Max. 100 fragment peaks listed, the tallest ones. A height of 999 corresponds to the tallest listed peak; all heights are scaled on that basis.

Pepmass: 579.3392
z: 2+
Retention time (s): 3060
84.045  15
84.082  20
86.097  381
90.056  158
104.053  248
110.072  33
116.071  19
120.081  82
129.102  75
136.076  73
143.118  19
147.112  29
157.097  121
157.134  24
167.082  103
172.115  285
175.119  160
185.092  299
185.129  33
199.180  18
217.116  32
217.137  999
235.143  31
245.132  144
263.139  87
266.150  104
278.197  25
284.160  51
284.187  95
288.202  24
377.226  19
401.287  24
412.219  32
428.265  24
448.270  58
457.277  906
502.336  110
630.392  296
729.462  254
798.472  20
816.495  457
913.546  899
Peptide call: MLPSVQTLLR (0.99)
PTMs: none | Elemental formula: C51H92N14O14S | Bond coverage: 8 of 9 | Protein: DNA-binding protein (MXAN_4480, Q1D3X4) | Protein positions: 91-100 | Measured neutral mass: 1156.664 Da | Residues the ladder does not order: M1-L2
Annotation: 84.045 [Imm-Q-17], 86.097 [Imm-L/I], 104.053 [Imm-M], 157.097 [PS-28 internal], 167.082 [PS-18 internal], 175.119 [y1], 185.092 [PS internal], 217.137 [a2], 245.132 [b2], 266.150 [PSV-18 internal], 284.160 [PSV internal], 288.202 [y2], 401.287 [y3], 412.219 [PSVQ internal], 448.270 [y8-18^2], 457.277 [y8^2], 502.336 [y4], 630.392 [y5], 729.462 [y6], 816.495 [y7], 913.546 [y8]

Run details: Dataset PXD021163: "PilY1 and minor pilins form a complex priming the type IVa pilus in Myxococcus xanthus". Biological source: Myxococcus xanthus DK 1622. Experimental condition: strain: DK1622 derivative. Peptides were generated by digestion with trypsin. Data acquired on Q Exactive.